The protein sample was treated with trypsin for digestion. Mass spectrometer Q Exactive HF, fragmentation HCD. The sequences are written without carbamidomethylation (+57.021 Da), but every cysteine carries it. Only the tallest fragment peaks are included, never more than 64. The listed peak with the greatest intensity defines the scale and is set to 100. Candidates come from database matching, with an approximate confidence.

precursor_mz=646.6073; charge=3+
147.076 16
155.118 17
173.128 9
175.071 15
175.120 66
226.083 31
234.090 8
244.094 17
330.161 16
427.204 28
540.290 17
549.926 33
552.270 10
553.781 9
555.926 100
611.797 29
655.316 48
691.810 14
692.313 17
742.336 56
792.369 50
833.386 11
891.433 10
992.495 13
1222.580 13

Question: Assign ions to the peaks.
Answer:
- a2, 147.076
- b2, 175.071
- y1, 175.120
- b3-H3PO4, 244.094
- y3, 427.204
- y4, 540.290
- y9-H2O^2, 552.270
- y10^2, 611.797
- y5, 655.316
- y11^2, 691.810
- y11^2 13C, 692.313
- y12^2, 742.336
- y6, 792.369
- y14-H3PO4^2, 833.386
- y7, 891.433
- y8, 992.495
- y10, 1222.580

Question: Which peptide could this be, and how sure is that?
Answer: SSS[Phospho]LTCTETVHDIHDR
Confidence: secure
Alternative assignments: none

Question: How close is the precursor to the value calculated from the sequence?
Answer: The theoretical value, m/z 646.6068, yields a relative error of +0.7 ppm.

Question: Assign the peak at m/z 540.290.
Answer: m/z 540.290 is assigned as y4, that is, the last 4 residues (IHDR), charge 1+.

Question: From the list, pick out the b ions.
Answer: b2.

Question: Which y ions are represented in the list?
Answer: y1, y3, y4, y5, y6, y7, y8, y10, y11 and y12.